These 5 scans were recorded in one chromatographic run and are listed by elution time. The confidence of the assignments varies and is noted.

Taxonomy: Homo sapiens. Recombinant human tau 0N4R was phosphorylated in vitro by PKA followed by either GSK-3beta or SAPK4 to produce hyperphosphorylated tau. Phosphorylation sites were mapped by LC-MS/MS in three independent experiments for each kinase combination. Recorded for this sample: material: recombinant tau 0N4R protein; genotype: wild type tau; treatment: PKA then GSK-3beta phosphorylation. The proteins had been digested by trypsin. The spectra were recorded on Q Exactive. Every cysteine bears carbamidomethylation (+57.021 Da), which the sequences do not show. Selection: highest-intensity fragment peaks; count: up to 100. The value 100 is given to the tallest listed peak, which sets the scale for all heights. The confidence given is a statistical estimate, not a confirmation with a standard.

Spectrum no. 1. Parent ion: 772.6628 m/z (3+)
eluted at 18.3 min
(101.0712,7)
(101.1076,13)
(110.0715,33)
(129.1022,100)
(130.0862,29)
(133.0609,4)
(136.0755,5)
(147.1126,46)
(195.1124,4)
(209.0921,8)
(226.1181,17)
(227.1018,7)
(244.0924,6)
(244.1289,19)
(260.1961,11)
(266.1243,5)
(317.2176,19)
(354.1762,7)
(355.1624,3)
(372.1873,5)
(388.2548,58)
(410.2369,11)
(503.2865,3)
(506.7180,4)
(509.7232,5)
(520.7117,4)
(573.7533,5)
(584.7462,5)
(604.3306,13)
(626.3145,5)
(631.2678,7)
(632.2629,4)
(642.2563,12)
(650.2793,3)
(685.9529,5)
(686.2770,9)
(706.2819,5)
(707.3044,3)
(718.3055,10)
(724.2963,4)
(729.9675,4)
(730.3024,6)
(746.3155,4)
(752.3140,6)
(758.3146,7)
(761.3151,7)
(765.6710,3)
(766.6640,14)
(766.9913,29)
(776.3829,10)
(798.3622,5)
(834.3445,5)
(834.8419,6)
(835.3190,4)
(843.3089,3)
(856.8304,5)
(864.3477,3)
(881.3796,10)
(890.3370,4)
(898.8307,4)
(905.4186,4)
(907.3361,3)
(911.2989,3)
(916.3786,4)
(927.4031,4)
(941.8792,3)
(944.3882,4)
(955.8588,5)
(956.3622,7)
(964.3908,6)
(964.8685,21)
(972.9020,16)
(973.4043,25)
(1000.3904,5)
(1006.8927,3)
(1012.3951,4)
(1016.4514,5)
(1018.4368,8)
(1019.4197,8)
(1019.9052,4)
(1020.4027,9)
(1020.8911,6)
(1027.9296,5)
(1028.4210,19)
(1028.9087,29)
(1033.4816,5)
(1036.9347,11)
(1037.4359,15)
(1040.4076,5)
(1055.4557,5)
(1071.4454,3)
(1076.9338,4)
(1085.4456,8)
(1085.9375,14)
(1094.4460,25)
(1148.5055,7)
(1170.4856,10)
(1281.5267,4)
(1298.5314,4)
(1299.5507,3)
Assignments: 101.0712 [Imm-Q], 101.1076 [a1], 110.0715 [Imm-H], 129.1022 [y1-H2O], 130.0862 [y1-NH3], 136.0755 [Imm-Y], 147.1126 [y1], 226.1181 [b2-H2O], 227.1018 [b2-NH3], 244.0924 [internal DQ], 244.1289 [b2], 260.1961 [y2], 266.1243 [internal HQ], 317.2176 [y3], 354.1762 [b3-H2O], 355.1624 [b3-NH3], 372.1873 [b3], 388.2548 [y4], 503.2865 [y5], 509.7232 [b9++], 573.7533 [b10++], 604.3306 [y6], 631.2678 [b11++], 632.2629 [b6-NH3], 718.3055 [y13++], 729.9675 [y20+++], 730.3024 [y20+++ 13C], 766.6640 [p-H2O+++], 766.9913 [p-NH3+++], 776.3829 [y8], 834.3445 [y15++], 834.8419 [y15++ 13C], 856.8304 [b15++], 864.3477 [b8-NH3], 881.3796 [b8], 927.4031 [y9], 944.3882 [y17++], 955.8588 [b17-H2O++], 956.3622 [b17-NH3++], 964.3908 [y18-NH3++], 964.8685 [b17++], 972.9020 [y18++], 973.4043 [y18++ 13C], 1000.3904 [b18++], 1018.4368 [b9], 1027.9296 [y19-H2O++], 1028.4210 [y19-NH3++], 1036.9347 [y19++], 1037.4359 [y19++ 13C], 1055.4557 [y10], 1076.9338 [b20-NH3++], 1085.4456 [b20++], 1085.9375 [y20-NH3++], 1094.4460 [y20++], 1170.4856 [y11], 1281.5267 [y12-NH3]
Shortlist: {"KDQGGYTMHQDQEGDTDAGLK with a sodium ion in place of a proton (+21.982 Da); the site is not settled": 0.90}

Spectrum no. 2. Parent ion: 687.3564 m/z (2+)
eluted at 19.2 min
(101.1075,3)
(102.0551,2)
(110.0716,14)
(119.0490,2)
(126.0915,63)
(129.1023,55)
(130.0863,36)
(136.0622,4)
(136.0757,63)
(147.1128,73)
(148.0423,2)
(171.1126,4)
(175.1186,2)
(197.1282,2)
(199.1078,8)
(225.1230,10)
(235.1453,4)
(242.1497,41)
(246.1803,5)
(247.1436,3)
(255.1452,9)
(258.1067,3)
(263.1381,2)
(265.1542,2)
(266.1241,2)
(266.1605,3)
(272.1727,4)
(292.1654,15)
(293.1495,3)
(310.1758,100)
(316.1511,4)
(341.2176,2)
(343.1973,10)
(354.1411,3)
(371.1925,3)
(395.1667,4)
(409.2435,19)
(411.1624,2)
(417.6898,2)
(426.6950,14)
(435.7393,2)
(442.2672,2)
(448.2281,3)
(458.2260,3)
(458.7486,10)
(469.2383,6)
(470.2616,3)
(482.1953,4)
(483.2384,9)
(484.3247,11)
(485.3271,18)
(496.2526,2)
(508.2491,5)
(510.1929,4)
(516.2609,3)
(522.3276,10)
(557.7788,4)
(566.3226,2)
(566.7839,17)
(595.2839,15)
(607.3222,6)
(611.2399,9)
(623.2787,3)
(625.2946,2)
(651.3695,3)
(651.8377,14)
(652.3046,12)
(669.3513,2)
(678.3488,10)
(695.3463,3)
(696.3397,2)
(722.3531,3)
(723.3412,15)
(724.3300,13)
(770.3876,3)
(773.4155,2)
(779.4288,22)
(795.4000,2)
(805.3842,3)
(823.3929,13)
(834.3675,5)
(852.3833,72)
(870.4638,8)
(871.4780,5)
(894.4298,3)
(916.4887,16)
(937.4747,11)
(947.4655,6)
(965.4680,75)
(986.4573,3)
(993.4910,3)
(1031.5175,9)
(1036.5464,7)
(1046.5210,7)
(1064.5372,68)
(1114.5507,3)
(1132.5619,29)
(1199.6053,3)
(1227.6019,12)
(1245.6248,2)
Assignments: 101.1075 [Imm-K], 102.0551 [Imm-E], 110.0716 [Imm-H], 126.0915 [Imm-K(ac)-NH3], 129.1023 [y1-H2O], 130.0863 [y1-NH3], 136.0757 [Imm-Y], 147.1128 [y1], 225.1230 [b2-NH3], 235.1453 [internal VY-CO], 242.1497 [b2], 258.1067 [internal GAE], 263.1381 [internal VY], 266.1241 [internal HGA], 292.1654 [y2-H2O], 293.1495 [y2-NH3], 310.1758 [y2], 343.1973 [b3], 354.1411 [internal TDH], 371.1925 [internal GAEI], 395.1667 [internal HGAE], 409.2435 [y3], 411.1624 [internal TDHG], 417.6898 [b8-H2O++], 426.6950 [b8++], 458.2260 [b4], 458.7486 [y8++], 483.2384 [b9++], 516.2609 [y9++], 522.3276 [y4], 557.7788 [y10-H2O++], 566.7839 [y10++], 595.2839 [b5], 651.3695 [y5], 651.8377 [y11++], 652.3046 [b6], 678.3488 [p-H2O++], 695.3463 [a7], 723.3412 [b7], 779.4288 [y7], 834.3675 [b8-H2O], 852.3833 [b8], 916.4887 [y8], 937.4747 [a9], 947.4655 [b9-H2O], 965.4680 [b9], 1031.5175 [y9], 1036.5464 [a10], 1046.5210 [b10-H2O], 1064.5372 [b10], 1114.5507 [y10-H2O], 1132.5619 [y10], 1199.6053 [a11], 1227.6019 [b11]
Shortlist: {"AK[+42.0106]TDHGAEIVYK": 0.80, "[+42.0106]-AKTDHGAEIVYK": 0.10}
These differ only in where the modification sits.

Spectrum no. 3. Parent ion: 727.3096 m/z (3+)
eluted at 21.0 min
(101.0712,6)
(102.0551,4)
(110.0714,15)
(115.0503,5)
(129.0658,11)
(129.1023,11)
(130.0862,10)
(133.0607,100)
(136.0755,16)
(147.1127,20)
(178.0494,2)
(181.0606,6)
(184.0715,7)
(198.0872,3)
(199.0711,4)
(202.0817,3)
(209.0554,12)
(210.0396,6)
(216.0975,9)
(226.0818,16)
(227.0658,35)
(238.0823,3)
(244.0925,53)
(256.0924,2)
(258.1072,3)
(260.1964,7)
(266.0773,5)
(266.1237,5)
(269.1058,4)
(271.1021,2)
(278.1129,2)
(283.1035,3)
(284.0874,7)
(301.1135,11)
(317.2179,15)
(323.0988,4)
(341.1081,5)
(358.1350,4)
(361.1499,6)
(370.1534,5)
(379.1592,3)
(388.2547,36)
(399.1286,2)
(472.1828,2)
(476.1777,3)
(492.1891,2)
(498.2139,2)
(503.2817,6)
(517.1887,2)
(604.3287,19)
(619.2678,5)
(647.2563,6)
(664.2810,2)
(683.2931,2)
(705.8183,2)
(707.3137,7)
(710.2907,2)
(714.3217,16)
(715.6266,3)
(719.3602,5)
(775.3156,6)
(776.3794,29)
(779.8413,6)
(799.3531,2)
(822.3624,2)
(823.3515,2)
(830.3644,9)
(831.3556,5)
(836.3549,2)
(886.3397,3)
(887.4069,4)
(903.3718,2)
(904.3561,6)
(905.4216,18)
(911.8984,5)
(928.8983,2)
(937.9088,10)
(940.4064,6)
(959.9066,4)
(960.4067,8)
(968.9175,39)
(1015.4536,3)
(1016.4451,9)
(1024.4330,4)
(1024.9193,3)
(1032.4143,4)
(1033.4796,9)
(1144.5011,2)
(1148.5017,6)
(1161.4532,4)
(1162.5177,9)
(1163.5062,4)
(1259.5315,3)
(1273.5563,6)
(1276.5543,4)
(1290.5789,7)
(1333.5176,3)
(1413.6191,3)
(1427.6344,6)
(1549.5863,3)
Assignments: none
Shortlist: no peptide assigned

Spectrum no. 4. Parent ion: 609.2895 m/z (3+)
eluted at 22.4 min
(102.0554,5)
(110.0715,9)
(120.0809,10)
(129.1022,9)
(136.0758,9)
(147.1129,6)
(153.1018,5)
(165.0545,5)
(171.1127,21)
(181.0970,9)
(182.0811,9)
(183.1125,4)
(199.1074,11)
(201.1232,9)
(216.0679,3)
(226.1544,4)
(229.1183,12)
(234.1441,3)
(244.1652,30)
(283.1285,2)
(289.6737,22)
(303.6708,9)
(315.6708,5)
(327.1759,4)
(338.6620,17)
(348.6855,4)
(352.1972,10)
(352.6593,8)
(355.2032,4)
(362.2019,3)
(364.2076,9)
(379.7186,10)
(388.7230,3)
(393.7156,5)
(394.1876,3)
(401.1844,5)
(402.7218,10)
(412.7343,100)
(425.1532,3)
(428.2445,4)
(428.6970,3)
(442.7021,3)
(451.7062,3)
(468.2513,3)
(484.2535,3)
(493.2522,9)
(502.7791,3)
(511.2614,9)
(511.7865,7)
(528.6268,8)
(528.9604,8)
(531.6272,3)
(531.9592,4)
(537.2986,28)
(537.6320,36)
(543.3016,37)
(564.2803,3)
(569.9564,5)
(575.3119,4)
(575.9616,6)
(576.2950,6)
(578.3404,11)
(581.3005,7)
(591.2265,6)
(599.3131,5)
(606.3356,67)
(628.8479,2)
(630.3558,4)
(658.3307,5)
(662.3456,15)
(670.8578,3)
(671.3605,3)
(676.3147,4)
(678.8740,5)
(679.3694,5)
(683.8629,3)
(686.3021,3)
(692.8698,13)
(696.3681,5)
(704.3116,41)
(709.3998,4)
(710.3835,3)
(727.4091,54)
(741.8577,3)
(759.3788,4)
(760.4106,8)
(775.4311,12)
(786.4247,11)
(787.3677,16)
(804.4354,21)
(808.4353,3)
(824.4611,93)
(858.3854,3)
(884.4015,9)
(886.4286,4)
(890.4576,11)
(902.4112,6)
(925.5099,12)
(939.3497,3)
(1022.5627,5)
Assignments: 102.0554 [Imm-E], 129.1022 [y1-H2O], 147.1129 [y1], 226.1544 [y2-H2O], 244.1652 [y2], 327.1759 [b3-H3PO4], 352.6593 [b6-H3PO4++], 364.2076 [y6++], 401.1844 [b7-H3PO4++], 412.7343 [y7++], 425.1532 [b3], 451.7062 [b8-H3PO4++], 484.2535 [internal PTRE], 502.7791 [y9-H2O++], 511.7865 [y9++], 575.9616 [p-H3PO4+++], 576.2950 [p-H3PO4+++ 13C], 581.3005 [internal PPTRE], 591.2265 [b5-H3PO4], 630.3558 [y5], 704.3116 [b6-H3PO4], 709.3998 [y6-H2O], 710.3835 [y6-NH3], 727.4091 [y6], 741.8577 [b13-H3PO4++], 824.4611 [y7], 902.4112 [b8-H3PO4], 925.5099 [y8], 1022.5627 [y9]
Shortlist: {"S[+79.9663]RTPS[+79.9663]LPTPPTREPK as its M+2 isotope": 0.80, "SRT[+79.9663]PS[+79.9663]LPTPPTREPK as its M+2 isotope": 0.20}
These differ only in where the modification sits.

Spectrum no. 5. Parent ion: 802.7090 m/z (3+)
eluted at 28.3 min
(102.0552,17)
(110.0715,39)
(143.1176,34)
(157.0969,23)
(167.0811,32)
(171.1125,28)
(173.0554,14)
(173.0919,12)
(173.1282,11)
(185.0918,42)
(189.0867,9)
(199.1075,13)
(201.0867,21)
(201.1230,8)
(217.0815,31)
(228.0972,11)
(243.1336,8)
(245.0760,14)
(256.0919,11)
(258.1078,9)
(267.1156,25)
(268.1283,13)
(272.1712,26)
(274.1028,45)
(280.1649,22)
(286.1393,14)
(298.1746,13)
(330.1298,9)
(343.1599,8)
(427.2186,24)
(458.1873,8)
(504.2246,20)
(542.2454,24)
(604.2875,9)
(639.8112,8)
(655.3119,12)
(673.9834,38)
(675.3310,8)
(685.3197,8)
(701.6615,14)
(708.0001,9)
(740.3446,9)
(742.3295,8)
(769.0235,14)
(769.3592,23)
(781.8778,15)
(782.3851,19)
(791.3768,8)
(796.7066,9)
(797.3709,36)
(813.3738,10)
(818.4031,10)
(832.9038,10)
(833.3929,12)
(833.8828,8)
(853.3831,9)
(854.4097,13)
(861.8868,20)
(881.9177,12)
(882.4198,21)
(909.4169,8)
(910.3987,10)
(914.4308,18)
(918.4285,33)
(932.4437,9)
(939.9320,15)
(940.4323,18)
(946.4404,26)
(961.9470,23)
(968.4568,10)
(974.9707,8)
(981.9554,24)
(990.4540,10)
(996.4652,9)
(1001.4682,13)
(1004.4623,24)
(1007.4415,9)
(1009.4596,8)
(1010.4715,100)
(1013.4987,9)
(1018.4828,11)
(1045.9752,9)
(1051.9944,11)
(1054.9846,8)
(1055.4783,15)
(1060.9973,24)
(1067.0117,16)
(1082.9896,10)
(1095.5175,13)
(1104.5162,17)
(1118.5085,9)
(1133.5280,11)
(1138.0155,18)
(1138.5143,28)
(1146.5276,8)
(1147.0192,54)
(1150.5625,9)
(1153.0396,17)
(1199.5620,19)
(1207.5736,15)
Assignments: 102.0552 [Imm-E], 110.0715 [Imm-H], 173.0919 [a2], 201.0867 [b2], 330.1298 [b3], 458.1873 [b5], 781.8778 [y15++], 782.3851 [y15++ 13C], 796.7066 [p-H2O+++], 909.4169 [y18-H2O++], 918.4285 [y18++], 974.9707 [y19++]
Shortlist: {"AEEAGIGDTPS[-18.0106]LEDEAAGHVTQAR": 0.10, "AEEAGIGDTPSLE[-18.0106]DEAAGHVTQAR": 0.10, "AEEAGIGDTPSLEDE[-18.0106]AAGHVTQAR": 0.10, "AEEAGIGDTPSLED[-18.0106]EAAGHVTQAR": 0.10}
These differ only in where the modification sits.